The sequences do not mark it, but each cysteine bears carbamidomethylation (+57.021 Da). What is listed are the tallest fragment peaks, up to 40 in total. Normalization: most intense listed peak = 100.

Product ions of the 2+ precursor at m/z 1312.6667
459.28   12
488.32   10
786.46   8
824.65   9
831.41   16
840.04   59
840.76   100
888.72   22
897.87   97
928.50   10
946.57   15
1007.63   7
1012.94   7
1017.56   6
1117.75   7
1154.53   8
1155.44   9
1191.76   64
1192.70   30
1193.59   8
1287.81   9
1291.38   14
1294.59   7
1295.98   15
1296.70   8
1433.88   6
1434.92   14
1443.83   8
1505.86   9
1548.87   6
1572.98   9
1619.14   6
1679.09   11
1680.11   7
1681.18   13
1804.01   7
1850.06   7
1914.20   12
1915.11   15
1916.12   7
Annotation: {"y5": 459.28, "y11": 1007.63, "y13 +PS": 1191.76, "y17": 1679.09, "y17^2": 840.04, "y18^2 +D": 897.87, "y23^2": 1154.53, "b8": 831.41, "b9 +D": 946.57, "b10 +A": 1017.56, "b13 +FIR": 1433.88, "y15-NH3": 1443.83, "y18-H2O^2": 888.72, "b9-H2O": 928.50, "y13 M+1": 1192.70, "y17 M+1": 1680.11}
Candidate: MGELATLDDAFIRPSPSGGHLGGVAR
Assignment confidence: probable
Modifications: none | Mass error: +0.4 ppm | Bonds covered: 7 of 25 | Protein match: Protein kinase (H641_07682, U1F8D3) | Position in protein: 107-132 | Protein's organism: Cutibacterium granulosum | Neutral mass: 2623.319 Da

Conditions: The origin of the sample is Cutibacterium granulosum DSM 20700. Enzyme: trypsin. Instrument: Orbitrap Fusion Lumos; fragmentation: CID. MS2 resolution: low (0.5 m/z tolerance).